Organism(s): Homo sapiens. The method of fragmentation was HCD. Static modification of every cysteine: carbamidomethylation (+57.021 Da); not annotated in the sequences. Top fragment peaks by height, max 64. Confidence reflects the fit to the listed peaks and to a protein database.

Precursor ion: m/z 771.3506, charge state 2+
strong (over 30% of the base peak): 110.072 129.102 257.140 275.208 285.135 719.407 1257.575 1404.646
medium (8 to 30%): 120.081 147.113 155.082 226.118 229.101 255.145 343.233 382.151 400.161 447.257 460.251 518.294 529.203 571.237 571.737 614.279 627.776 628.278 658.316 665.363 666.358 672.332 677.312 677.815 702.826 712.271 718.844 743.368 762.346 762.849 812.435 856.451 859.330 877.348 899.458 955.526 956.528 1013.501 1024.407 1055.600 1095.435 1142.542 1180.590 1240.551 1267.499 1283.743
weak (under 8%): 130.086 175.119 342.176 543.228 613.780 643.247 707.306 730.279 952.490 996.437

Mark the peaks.
147.113 is y1, 275.208 is y2, 447.257 is y4, 518.294 is y5, 665.363 is y6, 812.435 is y7, 899.458 is y8, 1013.501 is y9, 1142.542 is y10, 1257.575 is y11, 1404.646 is y12, 702.826 is y12++, 285.135 is b2, 400.161 is b3, 529.203 is b4, 643.247 is b5, 730.279 is b6, 877.348 is b7, 1024.407 is b8, 1267.499 is b11, 129.102 is y1-H2O, 130.086 is y1-NH3, 1240.551 is y11-NH3, 382.151 is b3-H2O, 712.271 is b6-H2O, 859.330 is b7-H2O, 257.140 is a2, 762.346 is precursor-H2O++, 762.849 is precursor-NH3++, 110.072 is imm(H), 120.081 is imm(F)

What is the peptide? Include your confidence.
* HFDENSFFAGDKK - highly likely

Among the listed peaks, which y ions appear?
y1, y2, y4, y5, y6, y7, y8, y9, y10, y11 and y12.

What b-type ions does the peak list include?
b2, b3, b4, b5, b6, b7, b8 and b11.

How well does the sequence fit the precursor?
Calculation gives m/z 771.3546, hence an error of -5.2 ppm.

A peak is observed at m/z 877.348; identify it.
The peak at m/z 877.348 comes from b7, that is, the first 7 residues (HFDENSF), charge 1+.